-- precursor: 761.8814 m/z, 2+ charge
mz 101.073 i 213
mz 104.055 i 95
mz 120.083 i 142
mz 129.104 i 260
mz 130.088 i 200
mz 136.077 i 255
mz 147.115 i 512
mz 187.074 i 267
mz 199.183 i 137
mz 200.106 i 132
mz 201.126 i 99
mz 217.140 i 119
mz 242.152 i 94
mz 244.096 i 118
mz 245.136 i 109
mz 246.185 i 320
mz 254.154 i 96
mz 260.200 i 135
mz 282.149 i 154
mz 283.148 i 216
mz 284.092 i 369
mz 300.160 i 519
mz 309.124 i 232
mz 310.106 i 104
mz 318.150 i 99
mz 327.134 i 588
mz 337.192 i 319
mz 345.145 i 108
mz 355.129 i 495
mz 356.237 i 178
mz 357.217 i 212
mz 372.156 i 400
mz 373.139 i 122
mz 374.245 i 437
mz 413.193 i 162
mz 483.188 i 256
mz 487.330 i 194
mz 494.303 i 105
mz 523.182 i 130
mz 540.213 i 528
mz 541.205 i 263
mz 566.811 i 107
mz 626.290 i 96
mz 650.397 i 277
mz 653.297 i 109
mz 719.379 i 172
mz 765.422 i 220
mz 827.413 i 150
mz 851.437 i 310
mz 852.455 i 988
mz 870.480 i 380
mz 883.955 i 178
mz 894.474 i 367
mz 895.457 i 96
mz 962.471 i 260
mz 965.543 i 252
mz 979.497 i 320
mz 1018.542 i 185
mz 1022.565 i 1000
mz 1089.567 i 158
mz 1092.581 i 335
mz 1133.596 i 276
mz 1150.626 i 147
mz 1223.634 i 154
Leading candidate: EN[+0.9840]GAQGLSDYIQVK
Probability: 90%
Error: +11.3 ppm
Bond coverage: 10 of 13
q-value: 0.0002
Neutral mass: 1521.748 Da
Stretches of unproven order: E1-A4
Peak annotations:
m/z 147.115: y1
m/z 246.185: y2
m/z 374.245: y3
m/z 487.330: y4
m/z 650.397: y5
m/z 765.422: y6
m/z 852.455: y7
m/z 965.543: y8
m/z 1022.565: y9
m/z 1150.626: y10
m/z 373.139: b4
m/z 129.104: y1-18
m/z 130.088: y1-17
m/z 356.237: y3-18
m/z 357.217: y3-17
m/z 1133.596: y10-17
m/z 566.811: y10-18^2
m/z 284.092: b3-18
m/z 355.129: b4-18
m/z 483.188: b5-18
m/z 540.213: b6-18
m/z 653.297: b7-18
m/z 345.145: a4
m/z 200.106: internal-AQ
m/z 201.126: internal-LS
m/z 242.152: internal-IQ
m/z 244.096: internal-N[+0.9840]GA
m/z 372.156: internal-N[+0.9840]GAQ
m/z 101.073: Q immonium
m/z 136.077: Y immonium

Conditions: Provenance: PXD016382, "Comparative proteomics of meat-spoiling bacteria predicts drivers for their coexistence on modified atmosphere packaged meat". The digestion used trypsin. The peptide ions were fragmented by HCD; the mass spectrometer was Q Exactive HF-X.